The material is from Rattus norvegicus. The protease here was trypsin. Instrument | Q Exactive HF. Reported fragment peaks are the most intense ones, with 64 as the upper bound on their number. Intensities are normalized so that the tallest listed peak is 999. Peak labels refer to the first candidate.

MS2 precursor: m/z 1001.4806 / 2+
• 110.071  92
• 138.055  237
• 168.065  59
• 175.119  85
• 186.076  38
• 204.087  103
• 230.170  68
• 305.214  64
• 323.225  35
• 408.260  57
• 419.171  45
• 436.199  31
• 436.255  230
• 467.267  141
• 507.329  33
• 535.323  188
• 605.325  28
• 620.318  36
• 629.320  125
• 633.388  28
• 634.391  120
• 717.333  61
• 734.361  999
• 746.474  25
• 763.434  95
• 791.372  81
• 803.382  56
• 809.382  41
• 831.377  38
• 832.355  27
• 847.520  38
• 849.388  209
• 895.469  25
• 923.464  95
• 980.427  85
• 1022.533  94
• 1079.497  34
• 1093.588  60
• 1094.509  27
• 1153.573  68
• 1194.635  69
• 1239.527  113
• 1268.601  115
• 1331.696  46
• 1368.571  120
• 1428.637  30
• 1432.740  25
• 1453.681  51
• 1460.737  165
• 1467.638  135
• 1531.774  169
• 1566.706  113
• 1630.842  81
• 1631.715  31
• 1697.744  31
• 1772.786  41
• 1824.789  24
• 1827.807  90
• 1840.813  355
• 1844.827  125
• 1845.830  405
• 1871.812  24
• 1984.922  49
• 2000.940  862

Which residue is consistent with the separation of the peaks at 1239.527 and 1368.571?
Delta = 129.044; match: glutamate (E) (residue mass 129.043).

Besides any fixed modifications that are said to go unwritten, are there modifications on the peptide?
Yes, this peptide carries a TMTpro tag on the N-terminus, carbamidomethylation on C5, deamidation on N8 and carbamidomethylation on C12.

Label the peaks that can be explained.
- 175.119: y1
- 305.214: intact tag
- 408.260: a1
- 419.171: y3-NH3
- 436.199: y3
- 436.255: b1
- 507.329: a2
- 535.323: b2
- 620.318: y5
- 634.391: b3
- 717.333: y6-NH3
- 734.361: y6
- 763.434: b4
- 831.377: y7-H2O
- 832.355: y7-NH3
- 849.388: y7
- 895.469: a5
- 923.464: b5
- 980.427: y8
- 1022.533: b6
- 1079.497: y9
- 1153.573: b7
- 1239.527: y10
- 1268.601: b8
- 1368.571: y11
- 1453.681: b10
- 1467.638: y12
- 1566.706: y13

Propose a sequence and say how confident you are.
1. [TMTpro]-MVVEC[Carbamidomethyl]VMN[Deamidated]NAIC[Carbamidomethyl]TR (0.99)